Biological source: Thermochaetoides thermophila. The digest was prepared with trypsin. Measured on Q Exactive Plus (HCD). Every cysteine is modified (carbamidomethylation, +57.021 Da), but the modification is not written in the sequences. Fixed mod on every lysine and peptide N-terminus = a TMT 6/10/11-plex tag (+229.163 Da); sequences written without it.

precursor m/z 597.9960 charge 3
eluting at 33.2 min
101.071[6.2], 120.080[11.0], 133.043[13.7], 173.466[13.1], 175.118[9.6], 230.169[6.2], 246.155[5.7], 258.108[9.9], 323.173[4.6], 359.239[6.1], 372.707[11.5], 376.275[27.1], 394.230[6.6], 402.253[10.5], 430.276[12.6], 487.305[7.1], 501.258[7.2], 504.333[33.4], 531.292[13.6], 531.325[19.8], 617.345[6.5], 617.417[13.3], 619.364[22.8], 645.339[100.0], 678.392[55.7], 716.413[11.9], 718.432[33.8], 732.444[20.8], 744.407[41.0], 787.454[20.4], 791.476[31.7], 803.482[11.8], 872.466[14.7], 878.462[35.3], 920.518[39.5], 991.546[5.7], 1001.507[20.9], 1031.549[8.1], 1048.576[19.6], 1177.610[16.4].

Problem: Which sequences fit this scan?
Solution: TAENVQELFTAIAR - 0.99

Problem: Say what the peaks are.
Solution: 101.07 is immonium Q, 120.08 is immonium F, 175.12 is y1, 230.17 is whole tag, 246.16 is y2, 258.11 is internal QE, 359.24 is y3, 402.25 is b2, 430.28 is y4, 531.29 is b3, 531.33 is y5, 617.35 is a4, 645.34 is b4, 678.39 is y6, 716.41 is a5, 744.41 is b5, 791.48 is y7, 872.47 is b6, 920.52 is y8, 1001.51 is b7, 1031.55 is y9-17, 1048.58 is y9
Likely co-fragmented peptide: IFEVCLADLQK [z=3] - 376.28 is y1, 504.33 is y2, 617.42 is y3, 619.36 is b3, 718.43 is b4, 732.44 is y4, 803.48 is y5, 878.46 is b5, 991.55 is b6, 1177.61 is b8